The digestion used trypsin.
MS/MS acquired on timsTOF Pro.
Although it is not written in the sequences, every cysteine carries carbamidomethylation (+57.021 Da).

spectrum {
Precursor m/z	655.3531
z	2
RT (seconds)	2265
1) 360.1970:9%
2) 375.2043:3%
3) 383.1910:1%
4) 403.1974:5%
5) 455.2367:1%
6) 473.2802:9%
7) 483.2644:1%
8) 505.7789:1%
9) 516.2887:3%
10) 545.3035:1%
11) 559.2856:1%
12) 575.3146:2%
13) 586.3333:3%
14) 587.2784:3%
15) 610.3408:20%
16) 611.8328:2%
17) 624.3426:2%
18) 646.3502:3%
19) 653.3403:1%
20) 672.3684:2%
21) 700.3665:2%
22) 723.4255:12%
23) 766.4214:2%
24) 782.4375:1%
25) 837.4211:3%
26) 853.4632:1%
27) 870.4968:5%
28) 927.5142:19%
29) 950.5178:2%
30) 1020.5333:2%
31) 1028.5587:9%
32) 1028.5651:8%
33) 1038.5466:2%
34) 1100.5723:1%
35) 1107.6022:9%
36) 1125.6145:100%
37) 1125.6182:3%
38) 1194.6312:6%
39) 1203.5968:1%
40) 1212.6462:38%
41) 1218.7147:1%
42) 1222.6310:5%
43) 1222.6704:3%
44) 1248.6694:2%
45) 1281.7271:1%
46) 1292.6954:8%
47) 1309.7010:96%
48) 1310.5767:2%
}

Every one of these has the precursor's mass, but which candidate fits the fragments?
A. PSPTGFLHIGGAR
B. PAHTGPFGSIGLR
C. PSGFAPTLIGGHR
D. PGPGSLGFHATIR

A, which is PSPTGFLHIGGAR. The counts of b and y ions that match are 14 for A, 2 for B, 2 for C and 1 for D.

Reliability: 0.99
Explained peaks:
360.1970	y4
383.1910	b4
403.1974	internal PTGF
455.2367	internal GFLH
473.2802	y5
505.7789	y10-H2O++
559.2856	b12-H2O++
587.2784	b6
610.3408	y6
646.3502	prec-H2O++
653.3403	internal PTGFLH
672.3684	a7
700.3665	b7
723.4255	y7
837.4211	b8
853.4632	y8-NH3
870.4968	y8
927.5142	y9
950.5178	b9
1028.5651	y10
1107.6022	y11-H2O
1125.6182	y11
1194.6312	y12-H2O
1212.6462	y12
1309.7010	prec